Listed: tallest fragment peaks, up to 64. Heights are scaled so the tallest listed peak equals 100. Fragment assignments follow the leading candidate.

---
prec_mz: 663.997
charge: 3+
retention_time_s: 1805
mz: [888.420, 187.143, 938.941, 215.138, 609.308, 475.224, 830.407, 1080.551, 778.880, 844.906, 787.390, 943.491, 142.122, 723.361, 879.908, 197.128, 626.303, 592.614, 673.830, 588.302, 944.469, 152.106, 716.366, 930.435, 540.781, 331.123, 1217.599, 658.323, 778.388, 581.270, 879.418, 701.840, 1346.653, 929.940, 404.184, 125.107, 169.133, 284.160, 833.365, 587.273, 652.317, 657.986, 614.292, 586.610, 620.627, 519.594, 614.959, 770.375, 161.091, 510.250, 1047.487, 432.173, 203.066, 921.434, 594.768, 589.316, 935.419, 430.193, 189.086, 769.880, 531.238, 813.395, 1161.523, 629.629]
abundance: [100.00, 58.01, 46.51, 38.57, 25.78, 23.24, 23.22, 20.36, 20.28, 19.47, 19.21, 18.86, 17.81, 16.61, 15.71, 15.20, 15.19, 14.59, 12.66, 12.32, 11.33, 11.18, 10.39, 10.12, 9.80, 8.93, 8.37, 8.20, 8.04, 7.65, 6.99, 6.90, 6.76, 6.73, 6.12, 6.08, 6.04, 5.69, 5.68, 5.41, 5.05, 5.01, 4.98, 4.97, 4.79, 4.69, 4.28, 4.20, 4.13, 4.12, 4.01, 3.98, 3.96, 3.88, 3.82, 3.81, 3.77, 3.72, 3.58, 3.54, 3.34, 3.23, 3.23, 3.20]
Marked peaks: 404.184 = y3, 475.224 = y4, 588.302 = y5, 716.366 = y6, 830.407 = y7, 943.491 = y8, 1080.551 = y9, 540.781 = y9^2+, 1217.599 = y10, 609.308 = y10^2+, 1346.653 = y11, 673.830 = y11^2+, 723.361 = y12^2+, 787.390 = y13^2+, 844.906 = y14^2+, 888.420 = y15^2+, 592.614 = y15^3+, 938.941 = y16^2+, 215.138 = b2, 1047.487 = b9, 701.840 = b12^2+, 778.388 = y13-H2O^2+, 778.880 = y13-NH3^2+, 879.418 = y15-H2O^2+, 879.908 = y15-NH3^2+, 929.940 = y16-H2O^2+, 930.435 = y16-NH3^2+, 197.128 = b2-H2O, 284.160 = b3-H2O, 626.303 = b6-H2O, 187.143 = a2, 657.986 = precursor-H2O^3+, 658.323 = precursor-NH3^3+, 161.091 = int TS-CO, 189.086 = int TS, 203.066 = int SD, 331.123 = int SDQ, 430.193 = int SDQV, 432.173 = int TSDQ
Ranking: {"LTSDQVEHHLNQIANRD": "secure"}
Mods: none | Chemical formula: C82H132N28O30 | Intensity explained: 82% | Backbone bonds with an ion: 14 of 16 | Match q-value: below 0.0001 | Organism: Caenorhabditis elegans | Observed mass: 1988.969 Da | Order not fixed by the main ion series: N15-D17

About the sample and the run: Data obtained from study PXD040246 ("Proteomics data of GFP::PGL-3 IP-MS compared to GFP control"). Source organism: Caenorhabditis elegans. Experimental condition: material: embryos; treatment: heat stress (26 °C); extract: GFP-Trap immunoprecipitation. Enzyme used for proteolysis: trypsin. MS instrument: Orbitrap Exploris 480 | fragmentation: HCD.